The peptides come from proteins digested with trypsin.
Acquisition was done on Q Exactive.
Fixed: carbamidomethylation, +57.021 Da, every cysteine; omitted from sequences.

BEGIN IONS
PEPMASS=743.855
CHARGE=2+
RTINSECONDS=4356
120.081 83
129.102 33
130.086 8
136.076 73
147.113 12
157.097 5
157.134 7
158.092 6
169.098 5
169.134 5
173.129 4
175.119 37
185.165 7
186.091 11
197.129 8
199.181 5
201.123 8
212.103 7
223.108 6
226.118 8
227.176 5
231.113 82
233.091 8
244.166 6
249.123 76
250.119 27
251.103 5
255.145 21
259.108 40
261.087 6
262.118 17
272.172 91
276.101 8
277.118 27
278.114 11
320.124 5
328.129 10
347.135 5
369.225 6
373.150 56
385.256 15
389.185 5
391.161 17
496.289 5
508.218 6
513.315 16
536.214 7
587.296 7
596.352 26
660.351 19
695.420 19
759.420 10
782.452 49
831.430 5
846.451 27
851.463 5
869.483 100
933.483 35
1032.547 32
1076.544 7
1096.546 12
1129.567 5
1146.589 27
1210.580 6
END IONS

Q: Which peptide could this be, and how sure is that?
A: EFNYSSVM[Oxidation]QIPR, probability 99%

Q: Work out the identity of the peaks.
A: 869.483 = y(8)-CH4SO, 272.172 = y(2), 120.081 = F immonium, 249.123 = a(2), 136.076 = Y immonium, 373.150 = b(3)-H2O, 782.452 = y(7)-CH4SO, 259.108 = b(2)-H2O, 175.119 = y(1), 933.483 = y(8), 1032.547 = y(9)-CH4SO, 846.451 = y(7), 277.118 = b(2), 250.119 = internal-NY-CO, 1146.589 = y(10)-CH4SO, 596.352 = y(5)-CH4SO, 255.145 = y(2)-NH3, 695.420 = y(6)-CH4SO, 660.351 = y(5), 262.118 = internal-FN, 391.161 = b(3), 513.315 = y(4), 385.256 = y(3), 1096.546 = y(9), 278.114 = internal-NY, 759.420 = y(6), 276.101 = internal-M[Oxidation]Q, 233.091 = internal-YS-H2O, 536.214 = b(4)-H2O, 1210.580 = y(10), 158.092 = y(1)-NH3, 223.108 = internal-YS-CO, 251.103 = internal-YS, 389.185 = internal-M[Oxidation]QI, 496.289 = y(4)-NH3

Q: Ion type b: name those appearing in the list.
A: b2 and b3.

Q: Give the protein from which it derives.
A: Large ribosomal subunit protein uL5 (rplE, Q73PM0), residues 23 to 34.

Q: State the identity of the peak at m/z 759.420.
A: That's y(6) at m/z 759.420, in other words the last 6 residues (VMQIPR), charge 1+.